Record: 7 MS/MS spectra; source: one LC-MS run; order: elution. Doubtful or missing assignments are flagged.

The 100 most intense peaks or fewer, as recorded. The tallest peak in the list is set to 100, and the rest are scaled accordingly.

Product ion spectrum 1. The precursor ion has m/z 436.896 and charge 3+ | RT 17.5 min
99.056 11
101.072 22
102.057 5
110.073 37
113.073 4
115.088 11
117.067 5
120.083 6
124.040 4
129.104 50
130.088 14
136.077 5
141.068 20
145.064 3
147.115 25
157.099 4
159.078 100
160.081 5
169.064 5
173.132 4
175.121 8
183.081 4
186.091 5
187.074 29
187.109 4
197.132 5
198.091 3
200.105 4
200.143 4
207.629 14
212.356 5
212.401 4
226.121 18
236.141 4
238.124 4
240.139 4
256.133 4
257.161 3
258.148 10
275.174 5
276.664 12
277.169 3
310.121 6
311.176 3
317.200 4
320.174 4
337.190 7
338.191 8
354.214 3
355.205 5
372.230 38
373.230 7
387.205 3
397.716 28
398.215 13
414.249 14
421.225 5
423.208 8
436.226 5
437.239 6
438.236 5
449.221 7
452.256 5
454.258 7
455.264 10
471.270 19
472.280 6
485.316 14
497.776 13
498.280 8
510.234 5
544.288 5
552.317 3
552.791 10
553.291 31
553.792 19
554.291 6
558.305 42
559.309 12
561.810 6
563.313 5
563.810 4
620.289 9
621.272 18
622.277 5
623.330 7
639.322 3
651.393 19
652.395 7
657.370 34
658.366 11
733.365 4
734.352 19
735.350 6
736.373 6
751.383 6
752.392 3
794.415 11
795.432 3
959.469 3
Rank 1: DAQSLHGDIPQK
Assignment confidence: near certain, 99%
Fragment annotation: 147.115 y1; 275.174 y2; 372.230 y3; 485.316 y4; 657.370 y6; 397.716 y7++; 454.258 y8++; 497.776 y9++; 561.810 y10++; 187.074 b2; 129.104 y1-H2O; 130.088 y1-NH3; 258.148 y2-NH3; 355.205 y3-NH3; 553.291 y10-NH3++; 169.064 b2-H2O; 159.078 a2; 310.121 int HGD; 101.072 Imm-Q; 110.073 Imm-H; 160.081 a2 isotope; 373.230 y3 isotope; 398.215 y7++ isotope; 498.280 y9++ isotope; 553.792 y10-NH3++ isotope; 554.291 y10-NH3++ 2nd isotope

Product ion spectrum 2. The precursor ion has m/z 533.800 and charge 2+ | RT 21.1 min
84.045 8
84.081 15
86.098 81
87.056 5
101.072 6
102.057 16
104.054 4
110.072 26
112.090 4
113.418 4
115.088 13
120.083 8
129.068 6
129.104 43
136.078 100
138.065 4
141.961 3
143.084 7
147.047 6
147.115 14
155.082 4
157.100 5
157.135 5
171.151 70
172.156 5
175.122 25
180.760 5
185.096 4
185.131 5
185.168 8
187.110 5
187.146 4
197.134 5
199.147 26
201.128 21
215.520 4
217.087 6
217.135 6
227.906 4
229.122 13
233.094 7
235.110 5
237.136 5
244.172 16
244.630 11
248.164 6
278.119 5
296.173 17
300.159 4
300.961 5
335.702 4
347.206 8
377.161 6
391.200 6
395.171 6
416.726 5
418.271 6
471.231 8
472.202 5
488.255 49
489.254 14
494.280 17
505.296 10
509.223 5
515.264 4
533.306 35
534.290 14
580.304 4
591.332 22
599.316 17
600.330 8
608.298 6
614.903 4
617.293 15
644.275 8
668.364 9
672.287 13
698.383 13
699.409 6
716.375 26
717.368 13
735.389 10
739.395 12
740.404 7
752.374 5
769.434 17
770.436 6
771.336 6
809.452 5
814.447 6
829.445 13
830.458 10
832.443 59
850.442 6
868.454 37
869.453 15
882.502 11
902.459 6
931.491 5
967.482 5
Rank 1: VVEAYSGLTK
Assignment confidence: very likely, 90%
Fragment annotation: 147.115 y1; 248.164 y2; 418.271 y4; 505.296 y5; 668.364 y6; 868.454 y8; 199.147 b2; 129.104 y1-H2O; 850.442 y8-H2O; 902.459 b9-H2O; 171.151 a2; 300.159 int VEA; 84.045 Imm-E-H2O; 84.081 Imm-K-NH3; 86.098 Imm-L/I; 102.057 Imm-E; 136.078 Imm-Y; 172.156 a2 isotope; 869.453 y8 isotope

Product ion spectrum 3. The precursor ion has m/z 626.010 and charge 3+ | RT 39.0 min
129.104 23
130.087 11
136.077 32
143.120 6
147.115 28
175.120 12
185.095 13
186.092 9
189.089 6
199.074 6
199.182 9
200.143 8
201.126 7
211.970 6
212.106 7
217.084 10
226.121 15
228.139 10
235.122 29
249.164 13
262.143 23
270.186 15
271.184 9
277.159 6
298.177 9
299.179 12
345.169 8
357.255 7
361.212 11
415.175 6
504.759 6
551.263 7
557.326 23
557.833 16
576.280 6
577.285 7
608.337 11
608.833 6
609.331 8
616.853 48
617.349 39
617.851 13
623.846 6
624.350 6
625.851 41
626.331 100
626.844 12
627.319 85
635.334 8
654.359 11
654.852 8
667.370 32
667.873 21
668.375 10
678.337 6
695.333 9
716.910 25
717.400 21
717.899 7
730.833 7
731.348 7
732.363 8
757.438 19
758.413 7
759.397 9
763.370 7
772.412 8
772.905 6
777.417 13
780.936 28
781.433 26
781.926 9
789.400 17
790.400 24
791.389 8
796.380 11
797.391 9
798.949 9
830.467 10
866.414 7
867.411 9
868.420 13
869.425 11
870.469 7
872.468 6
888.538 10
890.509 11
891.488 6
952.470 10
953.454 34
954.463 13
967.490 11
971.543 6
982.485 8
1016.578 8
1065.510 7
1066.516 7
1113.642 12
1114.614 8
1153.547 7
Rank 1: DTVQVSTLLRPPHC(cam)PR
Assignment confidence: near certain, 99%
Fragment annotation: 175.120 y1; 763.370 y6; 623.846 y10++; 667.370 y11++; 716.910 y12++; 780.936 y13++; 830.467 y14++; 217.084 b2; 731.348 b7; 1113.642 b10; 557.326 b10++; 654.359 b12++; 415.175 y3-NH3; 772.412 y13-NH3++; 872.468 y15-NH3++; 199.074 b2-H2O; 189.089 a2; 557.833 b10++ isotope; 624.350 y10++ isotope; 667.873 y11++ isotope; 668.375 y11++ 2nd isotope; 781.433 y13++ isotope

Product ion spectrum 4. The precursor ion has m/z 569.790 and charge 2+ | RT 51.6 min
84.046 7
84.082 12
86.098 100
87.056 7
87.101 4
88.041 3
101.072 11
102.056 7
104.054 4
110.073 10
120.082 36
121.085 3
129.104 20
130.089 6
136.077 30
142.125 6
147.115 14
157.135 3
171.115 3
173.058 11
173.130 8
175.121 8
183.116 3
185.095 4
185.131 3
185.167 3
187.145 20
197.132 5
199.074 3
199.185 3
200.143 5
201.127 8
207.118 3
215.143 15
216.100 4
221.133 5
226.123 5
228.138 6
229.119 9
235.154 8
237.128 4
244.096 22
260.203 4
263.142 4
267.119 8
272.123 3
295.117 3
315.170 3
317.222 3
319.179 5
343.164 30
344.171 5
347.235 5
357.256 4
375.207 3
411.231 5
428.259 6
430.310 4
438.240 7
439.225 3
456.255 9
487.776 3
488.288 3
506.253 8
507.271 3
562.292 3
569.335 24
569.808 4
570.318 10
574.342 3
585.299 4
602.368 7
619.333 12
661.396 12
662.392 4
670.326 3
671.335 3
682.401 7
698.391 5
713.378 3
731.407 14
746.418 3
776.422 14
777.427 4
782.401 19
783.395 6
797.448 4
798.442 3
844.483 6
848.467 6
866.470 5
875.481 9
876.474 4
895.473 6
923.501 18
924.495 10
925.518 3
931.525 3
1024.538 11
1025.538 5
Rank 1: DGALYLMAER
Assignment confidence: likely, 70%
Fragment annotation: 175.121 y1; 375.207 y3; 506.253 y4; 619.333 y5; 782.401 y6; 895.473 y7; 173.058 b2; 244.096 b3; 88.041 a1; 216.100 a3; 84.046 Imm-E-H2O; 86.098 Imm-L/I; 102.056 Imm-E; 104.054 Imm-M; 136.077 Imm-Y; 87.101 Imm-L/I isotope

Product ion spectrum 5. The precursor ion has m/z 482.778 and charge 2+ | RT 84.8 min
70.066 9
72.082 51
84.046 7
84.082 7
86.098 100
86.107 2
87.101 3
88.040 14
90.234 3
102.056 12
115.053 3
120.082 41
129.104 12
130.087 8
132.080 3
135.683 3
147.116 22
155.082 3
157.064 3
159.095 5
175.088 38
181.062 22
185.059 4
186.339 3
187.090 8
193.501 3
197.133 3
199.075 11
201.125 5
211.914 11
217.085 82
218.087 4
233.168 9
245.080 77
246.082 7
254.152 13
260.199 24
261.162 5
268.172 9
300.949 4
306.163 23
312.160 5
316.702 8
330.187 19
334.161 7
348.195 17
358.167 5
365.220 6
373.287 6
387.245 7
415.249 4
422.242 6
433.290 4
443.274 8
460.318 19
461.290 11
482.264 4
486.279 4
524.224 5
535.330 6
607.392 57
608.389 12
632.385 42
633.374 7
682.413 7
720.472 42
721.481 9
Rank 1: DEIFSILK
Assignment confidence: near certain, 99%
Fragment annotation: 147.116 y1; 260.199 y2; 373.287 y3; 460.318 y4; 607.392 y5; 720.472 y6; 245.080 b2; 358.167 b3; 129.104 y1-H2O; 130.087 y1-NH3; 88.040 a1; 217.085 a2; 201.125 int SI; 233.168 int IF-CO; 261.162 int IF; 330.187 int IFS-H2O; 348.195 int IFS; 84.046 Imm-E-H2O; 84.082 Imm-K-NH3; 86.098 Imm-L/I; 102.056 Imm-E; 120.082 Imm-F; 87.101 Imm-L/I isotope; 218.087 a2 isotope; 246.082 b2 isotope; 721.481 y6 isotope

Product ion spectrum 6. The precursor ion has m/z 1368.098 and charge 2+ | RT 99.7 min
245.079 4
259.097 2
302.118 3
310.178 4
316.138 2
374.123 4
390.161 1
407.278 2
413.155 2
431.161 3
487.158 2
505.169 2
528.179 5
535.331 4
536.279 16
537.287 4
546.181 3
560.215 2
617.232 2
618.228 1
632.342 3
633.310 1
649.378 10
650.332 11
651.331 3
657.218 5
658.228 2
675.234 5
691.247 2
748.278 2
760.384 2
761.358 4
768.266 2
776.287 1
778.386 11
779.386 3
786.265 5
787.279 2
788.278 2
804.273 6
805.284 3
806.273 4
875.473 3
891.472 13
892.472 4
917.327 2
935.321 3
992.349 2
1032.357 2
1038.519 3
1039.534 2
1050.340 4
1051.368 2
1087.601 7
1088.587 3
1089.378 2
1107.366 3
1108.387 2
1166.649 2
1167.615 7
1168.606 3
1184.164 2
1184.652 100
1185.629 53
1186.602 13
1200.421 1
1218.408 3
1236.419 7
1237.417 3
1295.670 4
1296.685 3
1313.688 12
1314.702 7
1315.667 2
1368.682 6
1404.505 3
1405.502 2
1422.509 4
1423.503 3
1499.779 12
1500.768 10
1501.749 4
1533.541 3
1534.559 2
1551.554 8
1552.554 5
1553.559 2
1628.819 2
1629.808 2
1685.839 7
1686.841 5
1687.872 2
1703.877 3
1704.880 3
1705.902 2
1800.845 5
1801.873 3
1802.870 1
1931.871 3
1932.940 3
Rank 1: EDWDEEMDGEWEPPVIQNPEYK
Assignment confidence: near certain, 99%
Fragment annotation: 310.178 y2; 536.279 y4; 650.332 y5; 778.386 y6; 891.472 y7; 1087.601 y9; 1184.652 y10; 1313.688 y11; 1499.779 y12; 1628.819 y13; 1685.839 y14; 1800.845 y15; 1931.871 y16; 245.079 b2; 431.161 b3; 546.181 b4; 675.234 b5; 804.273 b6; 935.321 b7; 1050.340 b8; 1107.366 b9; 1236.419 b10; 1422.509 b11; 1551.554 b12; 760.384 y6-H2O; 761.358 y6-NH3; 1166.649 y10-H2O; 1167.615 y10-NH3; 1295.670 y11-H2O; 413.155 b3-H2O; 528.179 b4-H2O; 657.218 b5-H2O; 786.265 b6-H2O; 917.327 b7-H2O; 1032.357 b8-H2O; 1089.378 b9-H2O; 1218.408 b10-H2O; 1404.505 b11-H2O; 1533.541 b12-H2O; 776.287 a6; 259.097 int EE; 302.118 int DW; 374.123 int DEE; 505.169 int DEEM; 535.331 int PPVIQ; 649.378 int PPVIQN; 537.287 y4 isotope; 651.331 y5 isotope; 658.228 b5-H2O isotope; 779.386 y6 isotope; 805.284 b6 isotope; 892.472 y7 isotope; 1237.417 b10 isotope; 1314.702 y11 isotope; 1405.502 b11-H2O isotope; 1423.503 b11 isotope; 1552.554 b12 isotope; 1553.559 b12 2nd isotope; 1686.841 y14 isotope

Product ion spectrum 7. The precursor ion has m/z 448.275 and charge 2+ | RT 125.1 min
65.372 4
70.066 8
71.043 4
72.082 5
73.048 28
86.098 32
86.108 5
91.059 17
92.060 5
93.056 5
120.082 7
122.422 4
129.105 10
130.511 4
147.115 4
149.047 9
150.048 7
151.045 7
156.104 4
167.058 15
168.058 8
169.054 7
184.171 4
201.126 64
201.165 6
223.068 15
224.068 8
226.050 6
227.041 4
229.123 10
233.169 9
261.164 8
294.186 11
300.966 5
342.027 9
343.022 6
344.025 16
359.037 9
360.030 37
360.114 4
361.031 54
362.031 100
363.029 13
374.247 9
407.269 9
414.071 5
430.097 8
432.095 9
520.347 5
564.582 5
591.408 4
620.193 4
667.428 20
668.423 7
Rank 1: DIFLLFK
Assignment confidence: toss-up, 60%
Other possibilities: DLIFLFK, long shot, 10%
More than one peptide fits the precursor and some of the fragments.
Fragment annotation (first sequence): 147.115 y1; 294.186 y2; 407.269 y3; 520.347 y4; 667.428 y5; 229.123 b2; 129.105 y1-H2O; 201.126 a2; 374.247 int IFL; 86.098 Imm-L/I; 120.082 Imm-F

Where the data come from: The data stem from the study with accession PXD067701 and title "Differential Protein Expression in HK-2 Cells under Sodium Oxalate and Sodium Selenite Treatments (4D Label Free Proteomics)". The sample comes from Homo sapiens. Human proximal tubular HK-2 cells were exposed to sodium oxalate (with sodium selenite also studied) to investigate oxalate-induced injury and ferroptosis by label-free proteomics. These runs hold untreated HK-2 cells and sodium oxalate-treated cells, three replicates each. Sample conditions: strain: HK-2; material: cells; treatment: sodium oxalate. The proteins underwent trypsin digestion. Precursors were fragmented using HCD; instrument: Q Exactive.